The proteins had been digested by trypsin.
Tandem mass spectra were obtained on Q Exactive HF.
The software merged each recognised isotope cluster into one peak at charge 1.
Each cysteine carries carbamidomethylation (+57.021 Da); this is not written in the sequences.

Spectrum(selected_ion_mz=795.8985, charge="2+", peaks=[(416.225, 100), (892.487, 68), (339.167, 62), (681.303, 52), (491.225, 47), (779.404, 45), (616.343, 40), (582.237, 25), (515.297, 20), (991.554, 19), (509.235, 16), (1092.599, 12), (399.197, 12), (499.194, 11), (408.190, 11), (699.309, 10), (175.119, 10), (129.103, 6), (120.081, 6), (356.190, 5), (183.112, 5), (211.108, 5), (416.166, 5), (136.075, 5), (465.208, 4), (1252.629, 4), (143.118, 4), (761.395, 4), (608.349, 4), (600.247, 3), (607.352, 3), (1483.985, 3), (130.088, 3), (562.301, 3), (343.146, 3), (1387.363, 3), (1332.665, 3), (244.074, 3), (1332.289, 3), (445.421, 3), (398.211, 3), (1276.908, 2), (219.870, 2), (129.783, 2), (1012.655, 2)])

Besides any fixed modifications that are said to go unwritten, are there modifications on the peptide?
Yes; cyclisation to pyroglutamate on the N-terminus.

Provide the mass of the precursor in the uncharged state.
The neutral mass is 1589.782 Da, from (m/z − 1.00728) × 2.

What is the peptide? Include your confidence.
- [Gln->pyro-Glu]-QVQCTVLYTVPSGR [99%]

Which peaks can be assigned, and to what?
Imm-Y = 136.075 | y1 = 175.119 | a2 = 183.112 | b2 = 211.108 | b3 = 339.167 | y4-H2O = 398.211 | y4-NH3 = 399.197 | y4 = 416.225 | b4 = 499.194 | y5 = 515.297 | b5-H2O = 582.237 | b5 = 600.247 | y6 = 616.343 | b6-H2O = 681.303 | b6 = 699.309 | y7-H2O = 761.395 | y7 = 779.404 | y8 = 892.487 | y9 = 991.554 | y10 = 1092.599 | y11 = 1252.629

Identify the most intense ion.
m/z 416.225 represents y4, namely the last 4 residues (PSGR), charge 1+.

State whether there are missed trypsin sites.
No missed cleavages.

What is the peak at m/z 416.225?
The signal at m/z 416.225 is annotated y4: the last 4 residues (PSGR), charge 1+.

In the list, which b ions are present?
b2, b3, b4, b5 and b6.